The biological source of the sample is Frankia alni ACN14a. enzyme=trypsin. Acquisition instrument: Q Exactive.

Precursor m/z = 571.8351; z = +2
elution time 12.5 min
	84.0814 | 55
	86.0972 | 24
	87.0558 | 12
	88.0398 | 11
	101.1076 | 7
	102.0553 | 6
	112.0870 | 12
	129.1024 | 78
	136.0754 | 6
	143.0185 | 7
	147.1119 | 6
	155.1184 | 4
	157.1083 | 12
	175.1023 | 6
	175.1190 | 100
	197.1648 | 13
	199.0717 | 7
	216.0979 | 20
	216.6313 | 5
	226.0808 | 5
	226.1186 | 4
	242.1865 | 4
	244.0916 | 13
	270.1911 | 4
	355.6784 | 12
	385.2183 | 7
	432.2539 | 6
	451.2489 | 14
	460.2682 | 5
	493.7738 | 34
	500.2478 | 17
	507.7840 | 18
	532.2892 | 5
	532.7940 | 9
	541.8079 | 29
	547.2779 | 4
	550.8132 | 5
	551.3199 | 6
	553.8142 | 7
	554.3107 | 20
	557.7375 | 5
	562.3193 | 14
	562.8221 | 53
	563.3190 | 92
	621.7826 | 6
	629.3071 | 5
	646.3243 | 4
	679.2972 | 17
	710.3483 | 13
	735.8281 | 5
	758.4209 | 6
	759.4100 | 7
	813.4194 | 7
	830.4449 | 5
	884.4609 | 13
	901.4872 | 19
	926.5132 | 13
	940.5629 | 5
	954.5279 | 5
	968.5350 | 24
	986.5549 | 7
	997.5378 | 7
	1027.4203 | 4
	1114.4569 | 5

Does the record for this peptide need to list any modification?
None to report.

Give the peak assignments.
84.0814 immonium K-NH3 | 86.0972 immonium L/I | 101.1076 a1 | 102.0553 immonium E | 112.0870 immonium R-NH3 | 157.1083 y1-H2O | 175.1190 y1 | 242.1865 b2 | 451.2489 y8^2 | 460.2682 y3 | 507.7840 y9^2 | 562.8221 precursor-H2O^2 | 563.3190 precursor-NH3^2 | 629.3071 y5-NH3 | 646.3243 y5 | 759.4100 y6 | 813.4194 y7-NH3 | 830.4449 y7 | 884.4609 y8-NH3 | 901.4872 y8 | 940.5629 a9 | 968.5350 b9 | 997.5378 y9-NH3

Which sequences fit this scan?
KLAALGERER (secure)

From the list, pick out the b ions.
b2 and b9.

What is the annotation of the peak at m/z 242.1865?
The signal at m/z 242.1865 corresponds to b2, namely the first 2 residues (KL), charge 1+.

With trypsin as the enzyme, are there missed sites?
2, on the C-terminal side of K1 and R8.